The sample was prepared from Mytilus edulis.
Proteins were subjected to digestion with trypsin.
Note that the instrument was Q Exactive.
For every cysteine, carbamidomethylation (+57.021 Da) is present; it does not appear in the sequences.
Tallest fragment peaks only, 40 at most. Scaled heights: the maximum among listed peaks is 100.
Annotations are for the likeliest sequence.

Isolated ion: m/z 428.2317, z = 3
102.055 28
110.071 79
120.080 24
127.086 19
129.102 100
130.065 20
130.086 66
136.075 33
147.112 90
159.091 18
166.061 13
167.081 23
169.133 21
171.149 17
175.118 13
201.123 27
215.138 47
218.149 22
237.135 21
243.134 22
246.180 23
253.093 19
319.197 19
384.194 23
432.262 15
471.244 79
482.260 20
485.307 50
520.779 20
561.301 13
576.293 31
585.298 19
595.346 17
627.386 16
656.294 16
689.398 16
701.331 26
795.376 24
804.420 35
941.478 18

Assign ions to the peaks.
147.112 y1+
246.180 y2+
432.262 y3+
561.301 y4+
689.398 y5+
804.420 y6+
941.478 y7+
471.244 y7++
520.779 y8++
585.298 y9++
243.134 b2+
129.102 y1-H2O+
130.086 y1-NH3+
576.293 y9-H2O++
215.138 a2+
237.135 VH internal
253.093 HD internal
102.055 imm(E)
110.071 imm(H)
159.091 imm(W)

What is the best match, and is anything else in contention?
LEVHDKEWVK, 99%

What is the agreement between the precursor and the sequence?
The calculated m/z is 428.2312, so the error is +1.2 ppm.

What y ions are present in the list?
y1, y2, y3, y4, y5, y6, y7, y8 and y9.

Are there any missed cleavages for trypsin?
Total missed: 1 (after K6).